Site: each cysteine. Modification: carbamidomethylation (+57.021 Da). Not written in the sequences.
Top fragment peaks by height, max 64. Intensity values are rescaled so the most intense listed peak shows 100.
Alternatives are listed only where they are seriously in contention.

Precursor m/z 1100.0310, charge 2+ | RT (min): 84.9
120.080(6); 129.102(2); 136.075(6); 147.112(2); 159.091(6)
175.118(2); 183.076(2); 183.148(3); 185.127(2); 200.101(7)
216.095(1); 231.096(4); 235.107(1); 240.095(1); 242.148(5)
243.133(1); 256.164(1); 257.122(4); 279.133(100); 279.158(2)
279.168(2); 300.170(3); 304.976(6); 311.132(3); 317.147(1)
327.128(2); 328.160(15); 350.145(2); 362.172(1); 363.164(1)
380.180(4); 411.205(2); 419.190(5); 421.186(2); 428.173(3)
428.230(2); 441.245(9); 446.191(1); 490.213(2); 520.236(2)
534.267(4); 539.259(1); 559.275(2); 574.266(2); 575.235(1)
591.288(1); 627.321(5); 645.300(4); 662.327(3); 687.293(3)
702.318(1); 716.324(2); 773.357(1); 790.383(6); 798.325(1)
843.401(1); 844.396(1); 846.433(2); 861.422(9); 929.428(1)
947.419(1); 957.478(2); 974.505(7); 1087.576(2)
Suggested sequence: AQQLWYAIIESQTETGTPY
Est. probability: 0.99
Mods: none | Elemental formula: C100H147N23O33 | Theoretical neutral mass: 2198.0532 Da | Backbone bonds with an ion: 9 of 18 | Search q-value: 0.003 | Taxon: Mus musculus | Neutral mass: 2198.047 Da | Order taken from the database: A1-Q2, I9-G16, P18-Y19
Fragment annotation: 136.08 [imm Y] | 159.09 [imm W] | 183.08 [b2-NH3] | 185.13 [int AI] | 200.10 [b2] | 216.10 [int SQ] | 231.10 [int TE] | 235.11 [int YA] | 242.15 [int QL] | 243.13 [int IE] | 257.12 [int QQ] | 279.13 [y2] | 300.17 [int LW] | 311.13 [b3-NH3] | 317.15 [int SQT] | 328.16 [b3] | 362.17 [y3-H2O] | 380.18 [y3] | 419.19 [y4-H2O] | 421.19 [int WYA] | 428.23 [int QLW] | 441.25 [b4] | 520.24 [y5-H2O] | 534.27 [int LWYA] | 591.29 [int QLWY] | 627.32 [b5] | 773.36 [b6-NH3] | 790.38 [b6] | 844.40 [b7-NH3] | 861.42 [b7] | 957.48 [b8-NH3] | 974.51 [b8]

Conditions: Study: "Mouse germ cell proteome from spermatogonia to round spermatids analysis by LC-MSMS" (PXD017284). The biological source of the sample is Mus musculus. Sample details: material: male germ cells; fraction: fraction 2. The protein sample was treated with trypsin for digestion. Fragmentation by HCD; spectra measured on Q Exactive HF.